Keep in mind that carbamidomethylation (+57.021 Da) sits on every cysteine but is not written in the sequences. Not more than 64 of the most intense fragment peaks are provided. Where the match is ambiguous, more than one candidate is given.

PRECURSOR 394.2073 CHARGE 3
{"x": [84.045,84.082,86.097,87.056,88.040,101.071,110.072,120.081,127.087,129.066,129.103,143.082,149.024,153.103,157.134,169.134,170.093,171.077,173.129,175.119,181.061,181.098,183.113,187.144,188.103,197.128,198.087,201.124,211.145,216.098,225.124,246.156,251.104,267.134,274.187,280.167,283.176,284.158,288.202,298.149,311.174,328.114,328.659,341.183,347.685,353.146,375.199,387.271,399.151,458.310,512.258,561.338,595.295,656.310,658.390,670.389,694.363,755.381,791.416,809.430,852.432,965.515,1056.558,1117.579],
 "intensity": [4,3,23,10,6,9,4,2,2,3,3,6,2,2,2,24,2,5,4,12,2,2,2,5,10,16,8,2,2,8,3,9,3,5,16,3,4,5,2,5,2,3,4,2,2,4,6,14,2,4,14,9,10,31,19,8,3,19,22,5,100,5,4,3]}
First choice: GGTEHLVTGGPR, probability 0.75
Measured neutral mass: 1179.600 Da
Explained peaks: 175.119 -> y1; 965.515 -> y9; 216.098 -> b3; 595.295 -> b6; 298.149 -> b6^2+; 694.363 -> b7; 347.685 -> b7^2+; 852.432 -> b9; 198.087 -> b3-H2O; 87.056 -> a2; 188.103 -> a3; 84.045 -> imm. E-H2O; 86.097 -> imm. L/I; 110.072 -> imm. H

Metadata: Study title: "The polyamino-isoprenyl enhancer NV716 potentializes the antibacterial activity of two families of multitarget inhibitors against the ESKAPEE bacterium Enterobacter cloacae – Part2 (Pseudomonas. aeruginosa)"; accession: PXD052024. Taxonomy: Pseudomonas aeruginosa BWHPSA046. The digesting enzyme was trypsin. What were the spectra measured on? Q Exactive Plus. The peak lists were processed by MaxQuant, which moves fragments of known charge to their 1+ m/z.